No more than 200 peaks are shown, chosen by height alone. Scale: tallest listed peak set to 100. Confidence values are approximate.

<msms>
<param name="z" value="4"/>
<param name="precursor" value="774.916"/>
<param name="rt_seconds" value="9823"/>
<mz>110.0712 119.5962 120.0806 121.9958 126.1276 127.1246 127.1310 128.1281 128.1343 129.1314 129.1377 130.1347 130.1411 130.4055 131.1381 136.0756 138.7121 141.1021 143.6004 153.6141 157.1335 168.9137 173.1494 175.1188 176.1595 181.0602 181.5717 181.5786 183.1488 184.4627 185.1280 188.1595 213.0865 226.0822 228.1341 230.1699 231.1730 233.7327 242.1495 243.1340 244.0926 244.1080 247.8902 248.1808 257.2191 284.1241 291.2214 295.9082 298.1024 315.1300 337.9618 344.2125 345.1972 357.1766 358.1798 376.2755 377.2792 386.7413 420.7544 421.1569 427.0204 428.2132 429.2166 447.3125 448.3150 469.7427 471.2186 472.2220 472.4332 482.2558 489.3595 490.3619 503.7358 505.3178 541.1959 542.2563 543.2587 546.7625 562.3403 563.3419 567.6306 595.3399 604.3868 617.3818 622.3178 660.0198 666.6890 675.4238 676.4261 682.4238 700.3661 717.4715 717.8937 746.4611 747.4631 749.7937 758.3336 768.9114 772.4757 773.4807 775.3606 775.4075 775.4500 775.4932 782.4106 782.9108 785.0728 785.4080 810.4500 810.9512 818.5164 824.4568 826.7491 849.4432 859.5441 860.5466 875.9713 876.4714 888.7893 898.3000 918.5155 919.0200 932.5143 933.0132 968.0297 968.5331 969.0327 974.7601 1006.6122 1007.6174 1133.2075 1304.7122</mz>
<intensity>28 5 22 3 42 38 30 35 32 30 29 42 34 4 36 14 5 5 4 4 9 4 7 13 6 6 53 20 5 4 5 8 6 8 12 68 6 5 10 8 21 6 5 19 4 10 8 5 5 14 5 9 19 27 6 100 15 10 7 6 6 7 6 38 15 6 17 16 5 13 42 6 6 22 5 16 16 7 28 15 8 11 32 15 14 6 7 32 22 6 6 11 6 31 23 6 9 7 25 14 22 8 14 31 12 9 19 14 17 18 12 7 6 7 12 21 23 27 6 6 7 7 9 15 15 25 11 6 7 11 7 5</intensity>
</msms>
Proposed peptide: [TMT6plex]-DHIIDDALVRLEMIAM[Oxidation]ENPADLK[TMT6plex]
Certainty: secure, 99%
Mods: a TMT 6/10/11-plex tag on the N-terminus, oxidation on M16 and a TMT 6/10/11-plex tag on K23; Calculated monoisotopic mass: 3095.6401 Da; Matched intensity: 48%; Protein: Ubiquitin-protein ligase E3A (Ube3a, O08759); Measured neutral mass: 3095.635 Da; Residues whose order the peaks leave open: I4-D6, A7-E12, M16-N18
Assigned peaks:
- 110.0712: Imm-H
- 126.1276: tag reporter
- 127.1246: tag reporter
- 127.1310: tag reporter
- 128.1281: tag reporter
- 128.1343: tag reporter
- 129.1314: tag reporter
- 129.1377: tag reporter
- 130.1347: tag reporter
- 130.1411: tag reporter
- 131.1381: tag reporter
- 230.1699: tag ion
- 231.1730: tag ion iso1
- 284.1241: int(PAD)
- 345.1972: b1
- 376.2755: y1
- 377.2792: y1 iso1
- 386.7413: y5++
- 469.7427: b6++
- 482.2558: b2
- 489.3595: y2
- 490.3619: y2 iso1
- 595.3399: b3
- 604.3868: y3
- 675.4238: y4
- 676.4261: y4 iso1
- 772.4757: y5
- 773.4807: y5 iso1
- 810.4500: b12++
- 810.9512: b12++ iso1
- 875.9713: b13++
- 876.4714: b13++ iso1
- 932.5143: b14++
- 933.0132: b14++ iso1
- 968.0297: b15++
- 968.5331: b15++ iso1
- 969.0327: b15++ iso2

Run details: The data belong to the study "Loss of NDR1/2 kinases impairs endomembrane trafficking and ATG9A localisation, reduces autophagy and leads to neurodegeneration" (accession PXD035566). The sample was prepared from Mus musculus. Sample conditions: strain: C57BL/6J background; material: hippocampus; time: postnatal day 20; extract: total proteome (phospho-enrichment flow-through), high-pH reversed-phase fraction; tmt mix: 5 control and 5 Ndr1/2 double knockout hippocampi; fraction: high-pH fraction 4. The peptides result from digestion with trypsin. Data were collected with HCD fragmentation on Orbitrap Eclipse.